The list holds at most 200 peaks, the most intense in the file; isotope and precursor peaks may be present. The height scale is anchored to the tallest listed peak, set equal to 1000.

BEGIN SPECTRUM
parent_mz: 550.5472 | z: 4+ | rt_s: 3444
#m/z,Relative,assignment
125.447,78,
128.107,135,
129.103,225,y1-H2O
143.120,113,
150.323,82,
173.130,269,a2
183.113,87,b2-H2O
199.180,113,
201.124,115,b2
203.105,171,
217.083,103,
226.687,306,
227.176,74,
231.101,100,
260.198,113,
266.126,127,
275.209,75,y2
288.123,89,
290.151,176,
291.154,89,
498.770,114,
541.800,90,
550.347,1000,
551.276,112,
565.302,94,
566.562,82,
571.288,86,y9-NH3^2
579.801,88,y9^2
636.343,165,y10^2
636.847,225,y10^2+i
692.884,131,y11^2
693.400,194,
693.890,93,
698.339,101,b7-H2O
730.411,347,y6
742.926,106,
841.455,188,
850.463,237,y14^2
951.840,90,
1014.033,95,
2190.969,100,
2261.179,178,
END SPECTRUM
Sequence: VTEGLTDVILYHQPDDKKK
P(correct): 0.90
Theoretical neutral mass: 2198.1583 Da
Matched intensity: 33%
Bonds covered: 7 of 18
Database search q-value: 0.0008
From protein: Heterogeneous nuclear ribonucleoprotein Q (SYNCRIP, O60506)
Taxon: Homo sapiens
Neutral mass: 2198.160 Da

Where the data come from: The specimen is from Homo sapiens. Conditions of this sample: strain: HEK293T; material: nuclear extract; extract: pull-down with biotinylated G4-containing core promoter DNA; treatment: vehicle (DMSO). Cleaved with trypsin. Fragmentation by HCD; spectra measured on Orbitrap Exploris 480.